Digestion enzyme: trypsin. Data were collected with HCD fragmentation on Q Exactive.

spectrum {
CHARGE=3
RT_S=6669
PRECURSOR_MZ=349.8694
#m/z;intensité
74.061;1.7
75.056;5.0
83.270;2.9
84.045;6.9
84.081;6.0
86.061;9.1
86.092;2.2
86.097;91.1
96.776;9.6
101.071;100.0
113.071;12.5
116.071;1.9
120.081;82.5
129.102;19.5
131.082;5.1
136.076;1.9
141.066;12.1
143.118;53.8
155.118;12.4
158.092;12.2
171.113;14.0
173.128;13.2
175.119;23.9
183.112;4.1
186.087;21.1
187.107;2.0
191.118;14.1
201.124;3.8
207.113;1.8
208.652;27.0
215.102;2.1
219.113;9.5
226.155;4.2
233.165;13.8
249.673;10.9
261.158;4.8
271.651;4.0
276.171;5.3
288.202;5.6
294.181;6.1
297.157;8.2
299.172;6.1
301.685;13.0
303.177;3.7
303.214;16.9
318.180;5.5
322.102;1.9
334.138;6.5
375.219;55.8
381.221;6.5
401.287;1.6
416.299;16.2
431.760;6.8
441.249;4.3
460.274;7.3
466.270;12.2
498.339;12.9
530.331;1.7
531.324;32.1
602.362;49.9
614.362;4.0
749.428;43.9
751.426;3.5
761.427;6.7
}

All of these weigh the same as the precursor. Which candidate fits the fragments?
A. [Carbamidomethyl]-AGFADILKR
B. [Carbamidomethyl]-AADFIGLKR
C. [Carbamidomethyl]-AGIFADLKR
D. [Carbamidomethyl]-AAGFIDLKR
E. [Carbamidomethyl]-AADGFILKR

C
Matches among the b and y ions: 7 for A, 5 for B, 13 for C, 6 for D and 5 for E.

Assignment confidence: very likely
Matched peaks: 175.119 y1; 303.214 y2; 416.299 y3; 208.652 y3 2+; 531.324 y4; 602.362 y5; 301.685 y5 2+; 749.428 y6; 375.219 y6 2+; 431.760 y7 2+; 460.274 y8 2+; 186.087 b2; 299.172 b3; 101.071 a1; 158.092 a2; 143.118 internal GI-CO; 171.113 internal GI; 191.118 internal FA-CO; 219.113 internal FA; 233.165 internal IF-CO; 261.158 internal IF; 318.180 internal GIF; 334.138 internal FAD; 84.081 immonium K-NH3; 86.097 immonium L/I; 120.081 immonium F